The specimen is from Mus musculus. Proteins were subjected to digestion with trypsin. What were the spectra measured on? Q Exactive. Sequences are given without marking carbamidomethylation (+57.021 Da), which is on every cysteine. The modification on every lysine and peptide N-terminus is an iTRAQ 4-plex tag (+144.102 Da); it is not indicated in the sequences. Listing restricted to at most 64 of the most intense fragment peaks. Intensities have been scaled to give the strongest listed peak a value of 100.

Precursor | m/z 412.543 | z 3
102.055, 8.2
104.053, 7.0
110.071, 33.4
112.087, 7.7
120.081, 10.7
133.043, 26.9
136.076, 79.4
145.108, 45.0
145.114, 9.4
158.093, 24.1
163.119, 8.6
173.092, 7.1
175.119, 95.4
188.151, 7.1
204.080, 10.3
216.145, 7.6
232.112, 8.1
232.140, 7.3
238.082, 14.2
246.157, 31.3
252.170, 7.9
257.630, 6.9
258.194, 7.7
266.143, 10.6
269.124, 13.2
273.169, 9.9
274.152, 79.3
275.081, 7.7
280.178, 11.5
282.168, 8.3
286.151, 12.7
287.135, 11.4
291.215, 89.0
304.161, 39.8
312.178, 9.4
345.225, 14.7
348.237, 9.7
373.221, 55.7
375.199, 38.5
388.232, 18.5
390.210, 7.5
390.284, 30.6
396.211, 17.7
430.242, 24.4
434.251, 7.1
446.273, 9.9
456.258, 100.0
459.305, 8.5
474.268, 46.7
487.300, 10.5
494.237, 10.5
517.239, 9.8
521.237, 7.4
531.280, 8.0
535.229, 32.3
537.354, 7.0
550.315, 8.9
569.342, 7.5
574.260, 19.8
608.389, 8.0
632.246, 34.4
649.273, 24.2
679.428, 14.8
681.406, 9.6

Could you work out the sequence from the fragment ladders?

The precursor has m/z 412.543 and charge 3+, which gives a neutral mass of 1234.607 Da.

Here is the y series, read from the C-terminus and starting from water plus a proton (19.018):
y1 175.119: +156.101 = R
y2 304.161: +129.042 = E
y3 375.199: +71.038 = A
y4 535.229: +160.030 = C(+57.02)
y5 649.273: +114.044 = N
Difference between MH+ and the last y ion: 586.34 = an open gap

b ions, from the N-terminus, starting at a proton (1.007):
b1 274.152: +273.145 = E with the terminal +144.10
b2 373.221: +99.069 = V
b3 474.268: +101.047 = T

The complement of y 649.273 lies 113.08 from b 474.268: L/I

Match: EVTINCAER, calculated mass 1234.610 Da. The steps do not tell L from I, so the letters chosen there are not shown by the ladders.

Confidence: confident
Assigned peaks:
b3-H2O: 456.258
y1: 175.119
b1: 274.152
b2: 373.221
b3: 474.268
whole tag: 145.108
y2: 304.161
y3: 375.199
y5-NH3: 632.246
y4: 535.229
a1: 246.157
immonium C(cam): 133.043
y5: 649.273
y1-NH3: 158.093
a2: 345.225
y2-H2O: 286.151
y2-NH3: 287.135
a3: 446.273
immonium E: 102.055
immonium R-NH3: 112.087
NC internal: 275.081
b4-H2O: 569.342